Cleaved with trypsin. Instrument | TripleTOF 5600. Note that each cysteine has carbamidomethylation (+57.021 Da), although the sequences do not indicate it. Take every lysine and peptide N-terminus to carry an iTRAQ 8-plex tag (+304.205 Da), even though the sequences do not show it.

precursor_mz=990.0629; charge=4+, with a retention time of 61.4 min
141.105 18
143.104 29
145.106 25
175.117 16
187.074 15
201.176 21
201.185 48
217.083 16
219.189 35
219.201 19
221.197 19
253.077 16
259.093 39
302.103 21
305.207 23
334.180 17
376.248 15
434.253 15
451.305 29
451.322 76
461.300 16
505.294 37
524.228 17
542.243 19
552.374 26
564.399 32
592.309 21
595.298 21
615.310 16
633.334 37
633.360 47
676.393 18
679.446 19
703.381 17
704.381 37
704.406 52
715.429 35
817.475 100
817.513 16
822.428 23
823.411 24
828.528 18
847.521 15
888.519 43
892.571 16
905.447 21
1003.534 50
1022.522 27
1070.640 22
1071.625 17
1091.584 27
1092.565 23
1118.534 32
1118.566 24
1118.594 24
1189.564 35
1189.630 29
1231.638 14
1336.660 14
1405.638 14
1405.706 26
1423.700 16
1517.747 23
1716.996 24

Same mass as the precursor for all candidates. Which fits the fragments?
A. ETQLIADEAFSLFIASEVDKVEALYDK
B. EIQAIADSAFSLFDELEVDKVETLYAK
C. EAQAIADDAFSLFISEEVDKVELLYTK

Select C (EAQAIADDAFSLFISEEVDKVELLYTK).

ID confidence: near certain
Ion assignments: 451.322: y1, 552.374: y2, 715.429: y3, 828.528: y4, 1070.640: y6, 434.253: b1, 505.294: b2, 633.360: b3, 704.381: b4, 817.475: b5, 888.519: b6, 1003.534: b7, 1118.566: b8, 1336.660: b10, 1423.700: b11, 1405.706: b11-H2O, 676.393: a4